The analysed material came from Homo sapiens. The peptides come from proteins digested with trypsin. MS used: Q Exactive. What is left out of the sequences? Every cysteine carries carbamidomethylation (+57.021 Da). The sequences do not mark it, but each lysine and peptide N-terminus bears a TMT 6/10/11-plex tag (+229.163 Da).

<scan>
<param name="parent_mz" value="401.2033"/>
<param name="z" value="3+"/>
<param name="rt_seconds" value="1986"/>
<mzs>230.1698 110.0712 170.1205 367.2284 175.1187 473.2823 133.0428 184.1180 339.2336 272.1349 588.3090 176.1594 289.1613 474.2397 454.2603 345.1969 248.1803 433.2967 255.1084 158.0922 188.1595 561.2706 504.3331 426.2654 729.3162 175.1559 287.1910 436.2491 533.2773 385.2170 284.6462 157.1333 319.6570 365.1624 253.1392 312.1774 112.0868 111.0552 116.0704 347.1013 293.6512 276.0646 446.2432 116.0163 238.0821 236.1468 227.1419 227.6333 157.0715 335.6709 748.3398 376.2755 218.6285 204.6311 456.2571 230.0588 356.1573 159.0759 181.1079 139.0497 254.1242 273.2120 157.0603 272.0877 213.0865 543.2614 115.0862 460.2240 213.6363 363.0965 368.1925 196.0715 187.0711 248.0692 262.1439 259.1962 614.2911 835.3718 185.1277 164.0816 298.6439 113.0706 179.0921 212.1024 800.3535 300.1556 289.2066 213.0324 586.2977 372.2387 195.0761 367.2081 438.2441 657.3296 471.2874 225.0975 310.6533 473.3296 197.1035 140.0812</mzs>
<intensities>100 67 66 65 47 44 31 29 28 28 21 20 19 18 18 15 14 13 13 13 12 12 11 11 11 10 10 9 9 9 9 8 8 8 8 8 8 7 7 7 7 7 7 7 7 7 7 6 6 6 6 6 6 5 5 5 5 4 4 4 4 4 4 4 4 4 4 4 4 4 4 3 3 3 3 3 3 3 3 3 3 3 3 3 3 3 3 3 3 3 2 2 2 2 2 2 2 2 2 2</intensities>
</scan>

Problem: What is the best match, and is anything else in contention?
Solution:
1. HSCDALNR - 99%

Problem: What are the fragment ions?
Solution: y1 175.1187 | y2 289.1613 | y4 473.2823 | y5 588.3090 | y6 748.3398 | y7 835.3718 | b1 367.2284 | b1^2+ 184.1180 | b2 454.2603 | b2^2+ 227.6333 | b3 614.2911 | b4 729.3162 | b4^2+ 365.1624 | b5 800.3535 | y1-17 158.0922 | y2-17 272.1349 | y3-17 385.2170 | y4-17 456.2571 | b2-18 436.2491 | b2-18^2+ 218.6285 | b3-18^2+ 298.6439 | b4-18^2+ 356.1573 | a1 339.2336 | a2 426.2654 | a3 586.2977 | int(AL-28) 157.1333 | int(DA-28) 159.0759 | int(AL) 185.1277 | int(DA) 187.0711 | int(SC-18) 230.0588 | int(SC) 248.0692 | int(CD) 276.0646 | int(DAL) 300.1556 | int(CDA) 347.1013 | int(SCD) 363.0965 | imm(H) 110.0712 | imm(R-17) 112.0868 | imm(C(cam)) 133.0428 | intact tag 230.1698

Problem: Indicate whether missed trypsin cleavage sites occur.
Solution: No site was missed.

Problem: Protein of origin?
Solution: Pyridoxal-dependent decarboxylase domain-containing protein 1 (PDXDC1, Q6P996), residues 423 to 430.

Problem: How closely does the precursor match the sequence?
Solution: Expected m/z 401.2030; deviation +0.7 ppm.